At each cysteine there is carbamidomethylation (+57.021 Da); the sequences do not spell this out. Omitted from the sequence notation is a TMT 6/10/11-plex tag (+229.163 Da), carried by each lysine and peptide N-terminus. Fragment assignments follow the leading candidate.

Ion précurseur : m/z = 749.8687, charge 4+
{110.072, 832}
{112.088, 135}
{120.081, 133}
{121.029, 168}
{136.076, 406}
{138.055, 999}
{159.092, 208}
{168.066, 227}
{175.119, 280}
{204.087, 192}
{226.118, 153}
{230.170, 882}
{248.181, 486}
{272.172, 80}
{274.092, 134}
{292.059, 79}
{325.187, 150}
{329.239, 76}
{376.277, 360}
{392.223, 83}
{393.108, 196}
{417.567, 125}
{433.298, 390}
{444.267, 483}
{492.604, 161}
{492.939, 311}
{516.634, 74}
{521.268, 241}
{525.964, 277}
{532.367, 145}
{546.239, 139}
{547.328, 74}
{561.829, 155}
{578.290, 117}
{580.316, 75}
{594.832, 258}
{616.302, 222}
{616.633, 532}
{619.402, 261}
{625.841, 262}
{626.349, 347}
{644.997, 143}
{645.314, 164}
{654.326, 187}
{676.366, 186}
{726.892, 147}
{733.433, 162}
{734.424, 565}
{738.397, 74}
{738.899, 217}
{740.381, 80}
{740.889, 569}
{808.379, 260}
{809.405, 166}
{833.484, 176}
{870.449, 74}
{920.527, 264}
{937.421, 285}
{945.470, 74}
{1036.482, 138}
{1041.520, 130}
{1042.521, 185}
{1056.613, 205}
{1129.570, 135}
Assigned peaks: intact tag 230.170, immonium H 110.072, b8++ 740.889, b11+++ 616.633, immonium Y 136.076, y7 937.421, y1 175.119, y6 808.379, b6++ 594.832, b5-H2O 1056.613, b12+++ 654.326, b7++ 676.366, y5 645.314, y4 546.239, y8 1036.482, immonium R-NH3 112.088, b10+++ 578.290, y2 272.172
Candidates, best first:
* ETQKENYEHN(deam)DLVEYVCNPR (prob. 80%)
* ETQKENYEHNDLVEYVCNPR at M+1 (prob. 15%)
The extra dalton could be deamidation or an isotope peak.
Protein: Sushi domain-containing protein (CFH, A0ABI7ZF47)
Species: Felis catus
Observed mass: 2995.446 Da

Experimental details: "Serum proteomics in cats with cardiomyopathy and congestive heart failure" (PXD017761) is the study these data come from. The sample comes from Felis catus. The sample: material: serum. Enzymatic digestion was performed using trypsin. Instrument | Q Exactive.